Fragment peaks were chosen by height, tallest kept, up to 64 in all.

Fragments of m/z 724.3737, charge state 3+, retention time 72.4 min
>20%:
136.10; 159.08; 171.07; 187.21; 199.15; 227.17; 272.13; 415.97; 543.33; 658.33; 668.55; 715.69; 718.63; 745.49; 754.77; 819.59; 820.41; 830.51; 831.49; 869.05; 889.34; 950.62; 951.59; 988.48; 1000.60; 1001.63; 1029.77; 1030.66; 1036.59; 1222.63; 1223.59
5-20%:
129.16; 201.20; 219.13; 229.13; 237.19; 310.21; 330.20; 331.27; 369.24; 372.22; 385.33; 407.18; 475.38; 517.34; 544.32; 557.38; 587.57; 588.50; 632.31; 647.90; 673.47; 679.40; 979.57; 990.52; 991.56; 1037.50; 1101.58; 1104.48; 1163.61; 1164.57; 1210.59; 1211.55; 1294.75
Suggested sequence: IGTYVEVDMYGLPTDTIRK, probability 0.99
Modifications: none
Elemental formula: C97H155N23O31S
Monoisotopic mass: 2170.0980 Da
Explained intensity: 48%
Protein: 1-phosphatidylinositol 4,5-bisphosphate phosphodiesterase (Plcb4, Q91UZ1)
Residues: 718-736
Order not shown by the fragments: V7-D8, G11-L12, P13-T14, T16-K19
What each peak is:
129.16 → y1-H2O
136.10 → immonium Y
171.07 → b2
272.13 → b3
407.18 → a4
415.97 → y7++
517.34 → y4
632.31 → y5
647.90 → y11++
718.63 → p-H2O+++
754.77 → y13++
819.59 → y14++
830.51 → y7
831.49 → y7 iso1
869.05 → y15++
950.62 → y16++
1000.60 → y9
1001.63 → y9 iso1
1029.77 → y18++
1163.61 → y10
1294.75 → y11

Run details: Derived from Mus musculus. Conditions of this sample: strain: Swiss; material: brain synaptic membrane fraction; time: postnatal day 15. Digestion protease: trypsin. Fragmentation was carried out by HCD, with Orbitrap Fusion as the instrument. Fragments were measured at unit resolution, so match them within 0.5 m/z.